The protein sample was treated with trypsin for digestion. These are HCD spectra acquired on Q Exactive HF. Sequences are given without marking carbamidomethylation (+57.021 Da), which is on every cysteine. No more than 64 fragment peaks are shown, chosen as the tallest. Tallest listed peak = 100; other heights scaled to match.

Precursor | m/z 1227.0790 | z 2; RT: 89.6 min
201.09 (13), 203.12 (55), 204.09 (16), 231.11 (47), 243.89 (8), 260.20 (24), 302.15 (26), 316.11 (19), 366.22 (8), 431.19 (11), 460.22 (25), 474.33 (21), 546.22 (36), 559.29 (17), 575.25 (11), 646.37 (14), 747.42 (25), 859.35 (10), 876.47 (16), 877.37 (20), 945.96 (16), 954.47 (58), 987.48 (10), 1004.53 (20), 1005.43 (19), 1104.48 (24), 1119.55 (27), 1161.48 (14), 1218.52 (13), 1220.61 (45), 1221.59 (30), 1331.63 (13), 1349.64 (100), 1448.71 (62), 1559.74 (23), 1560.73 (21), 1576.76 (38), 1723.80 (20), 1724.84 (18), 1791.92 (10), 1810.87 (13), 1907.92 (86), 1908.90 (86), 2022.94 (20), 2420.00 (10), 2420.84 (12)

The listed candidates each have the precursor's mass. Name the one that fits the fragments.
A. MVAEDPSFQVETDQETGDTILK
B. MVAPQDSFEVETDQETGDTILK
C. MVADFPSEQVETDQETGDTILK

A
b and y ions with a match: 22 for A, 15 for B and 16 for C.

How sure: near certain, 99%
Peak assignments: 260.20 is y2, 474.33 is y4, 646.37 is y6, 747.42 is y7, 876.47 is y8, 1004.53 is y9, 1119.55 is y10, 1220.61 is y11, 1349.64 is y12, 1448.71 is y13, 1576.76 is y14, 1810.87 is y16, 1907.92 is y17, 954.47 is y17^2, 2022.94 is y18, 231.11 is b2, 302.15 is b3, 431.19 is b4, 546.22 is b5, 877.37 is b8, 1005.43 is b9, 1104.48 is b10, 987.48 is y9-NH3, 1331.63 is y12-H2O, 1559.74 is y14-NH3, 945.96 is y17-NH3^2, 859.35 is b8-H2O, 203.12 is a2, 201.09 is int AE, 316.11 is int AED, 460.22 is int PSFQ, 559.29 is int PSFQV